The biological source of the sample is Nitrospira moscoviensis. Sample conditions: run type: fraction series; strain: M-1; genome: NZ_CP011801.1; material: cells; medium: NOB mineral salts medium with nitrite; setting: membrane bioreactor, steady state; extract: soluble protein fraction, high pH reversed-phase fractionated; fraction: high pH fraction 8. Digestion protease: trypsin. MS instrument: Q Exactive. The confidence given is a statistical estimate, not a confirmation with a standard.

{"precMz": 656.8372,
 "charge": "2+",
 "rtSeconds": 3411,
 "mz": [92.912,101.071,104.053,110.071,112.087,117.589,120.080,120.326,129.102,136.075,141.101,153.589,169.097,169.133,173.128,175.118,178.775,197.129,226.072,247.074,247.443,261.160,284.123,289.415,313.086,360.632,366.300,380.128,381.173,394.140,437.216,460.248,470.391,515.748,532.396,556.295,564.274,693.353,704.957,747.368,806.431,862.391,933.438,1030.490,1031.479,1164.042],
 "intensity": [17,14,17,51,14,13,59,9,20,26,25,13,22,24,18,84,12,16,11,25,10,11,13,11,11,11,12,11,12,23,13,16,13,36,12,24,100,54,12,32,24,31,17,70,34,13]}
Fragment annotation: {"112.087": "imm R-NH3", "175.118": "y1", "284.123": "int PAD", "381.173": "int PPAD", "460.248": "y4", "515.748": "y9^2", "564.274": "y10^2", "747.368": "y6", "933.438": "y8", "1030.490": "y9"}
Peptide: IAPPADWTAVDR with an M+1 precursor, strong; or MDFLLHHMLR, very weak
More than one sequence is compatible with the scan.
Formula: C59H90N16O18
Calculated monoisotopic mass: 1310.6619 Da
Backbone bonds with an ion: 6 of 11
Neutral mass: 1311.660 Da (M+1 peak)
Stretches of unproven order: I1-A2, A5-D6, W7-T8, A9-D11